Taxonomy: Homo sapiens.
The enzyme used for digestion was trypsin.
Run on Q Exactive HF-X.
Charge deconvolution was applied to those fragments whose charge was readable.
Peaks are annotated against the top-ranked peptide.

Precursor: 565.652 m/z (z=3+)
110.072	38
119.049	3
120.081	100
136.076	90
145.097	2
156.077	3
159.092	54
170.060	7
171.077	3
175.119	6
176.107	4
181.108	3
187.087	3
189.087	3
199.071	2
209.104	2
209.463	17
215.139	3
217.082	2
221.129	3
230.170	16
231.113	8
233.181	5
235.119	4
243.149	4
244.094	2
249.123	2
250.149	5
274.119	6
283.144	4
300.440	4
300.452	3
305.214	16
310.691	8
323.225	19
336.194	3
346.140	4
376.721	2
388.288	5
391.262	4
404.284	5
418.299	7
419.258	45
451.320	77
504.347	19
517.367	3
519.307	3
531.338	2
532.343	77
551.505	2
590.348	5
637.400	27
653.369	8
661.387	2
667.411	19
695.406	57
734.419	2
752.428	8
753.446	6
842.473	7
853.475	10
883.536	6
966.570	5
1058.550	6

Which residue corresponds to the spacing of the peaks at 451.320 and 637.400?
The peaks are 186.080 apart, matching tryptophan (W) with residue mass 186.079.

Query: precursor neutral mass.
1693.934 Da; that is (m/z − 1.00728) times 3.

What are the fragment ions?
y1 (451.32); y2 (637.40); y3 (752.43); y3^2 (376.72); y4 (853.48); b1 (419.26); b2 (532.34); b3 (695.41); b4 (842.47); b6 (1058.55); y2-NH3^2 (310.69); y3-H2O (734.42); a1 (391.26); a2 (504.35); a3 (667.41); int. TD-CO (189.09); int. TD-H2O (199.07); int. TD (217.08); int. FT-CO (221.13); int. FT-H2O (231.11); int. FT (249.12); F immonium (120.08); Y immonium (136.08); W immonium (159.09); intact tag (305.21)

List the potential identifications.
[+304.2071]-NLYFTDWK[+304.2071]
Conf.: confident, 99%

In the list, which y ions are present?
y1, y2, y3 and y4.